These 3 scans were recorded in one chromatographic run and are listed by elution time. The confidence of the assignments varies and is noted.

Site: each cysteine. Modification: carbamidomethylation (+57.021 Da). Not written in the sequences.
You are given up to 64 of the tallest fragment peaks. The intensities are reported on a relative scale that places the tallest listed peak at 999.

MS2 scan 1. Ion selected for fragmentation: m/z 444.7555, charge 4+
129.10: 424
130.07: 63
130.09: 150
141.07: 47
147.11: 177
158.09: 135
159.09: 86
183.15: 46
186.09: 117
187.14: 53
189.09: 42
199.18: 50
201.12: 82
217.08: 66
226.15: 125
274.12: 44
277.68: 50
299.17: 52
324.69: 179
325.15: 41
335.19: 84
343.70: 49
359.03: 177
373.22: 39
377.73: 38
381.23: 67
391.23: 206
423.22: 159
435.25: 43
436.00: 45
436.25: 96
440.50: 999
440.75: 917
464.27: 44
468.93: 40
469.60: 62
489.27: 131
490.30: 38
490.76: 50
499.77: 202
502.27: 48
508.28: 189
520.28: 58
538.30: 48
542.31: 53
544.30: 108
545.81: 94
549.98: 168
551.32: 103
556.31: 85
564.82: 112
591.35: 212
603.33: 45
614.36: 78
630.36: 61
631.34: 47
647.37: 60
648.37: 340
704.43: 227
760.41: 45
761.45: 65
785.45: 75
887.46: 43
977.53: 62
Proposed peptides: unknown

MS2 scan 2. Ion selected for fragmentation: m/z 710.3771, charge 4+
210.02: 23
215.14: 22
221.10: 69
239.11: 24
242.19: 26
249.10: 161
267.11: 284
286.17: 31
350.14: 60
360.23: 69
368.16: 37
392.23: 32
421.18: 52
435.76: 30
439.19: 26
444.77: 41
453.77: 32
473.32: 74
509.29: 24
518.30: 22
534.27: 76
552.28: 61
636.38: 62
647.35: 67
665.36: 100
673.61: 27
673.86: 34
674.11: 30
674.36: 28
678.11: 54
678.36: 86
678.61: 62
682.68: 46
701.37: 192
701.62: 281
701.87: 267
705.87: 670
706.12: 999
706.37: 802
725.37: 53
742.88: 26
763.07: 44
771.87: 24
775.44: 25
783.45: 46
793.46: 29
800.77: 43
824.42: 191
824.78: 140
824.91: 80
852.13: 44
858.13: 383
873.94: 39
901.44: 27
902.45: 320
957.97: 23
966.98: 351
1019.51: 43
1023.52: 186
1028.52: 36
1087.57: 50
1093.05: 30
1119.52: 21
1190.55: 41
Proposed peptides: no reliable match

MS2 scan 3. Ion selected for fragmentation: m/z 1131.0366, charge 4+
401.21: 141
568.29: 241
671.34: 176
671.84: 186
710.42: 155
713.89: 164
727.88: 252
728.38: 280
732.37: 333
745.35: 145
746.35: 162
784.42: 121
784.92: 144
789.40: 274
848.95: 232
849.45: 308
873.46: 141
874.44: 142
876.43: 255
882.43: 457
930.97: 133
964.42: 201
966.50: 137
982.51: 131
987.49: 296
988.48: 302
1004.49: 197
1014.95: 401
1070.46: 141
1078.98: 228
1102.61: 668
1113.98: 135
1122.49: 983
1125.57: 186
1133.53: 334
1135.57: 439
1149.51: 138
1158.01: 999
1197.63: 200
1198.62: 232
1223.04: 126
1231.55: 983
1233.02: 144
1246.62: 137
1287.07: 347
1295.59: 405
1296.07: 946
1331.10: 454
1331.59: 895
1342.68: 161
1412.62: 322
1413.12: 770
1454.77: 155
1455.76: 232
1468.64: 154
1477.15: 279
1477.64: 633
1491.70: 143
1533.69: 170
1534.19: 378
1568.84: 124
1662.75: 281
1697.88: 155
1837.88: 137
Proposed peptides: unidentified

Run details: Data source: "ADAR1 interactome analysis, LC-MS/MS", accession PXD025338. Source species: Homo sapiens. Conditions of this sample: strain: HEK-293T; material: cells. Proteins were cut into peptides with trypsin. Instrument: Q Exactive, HCD.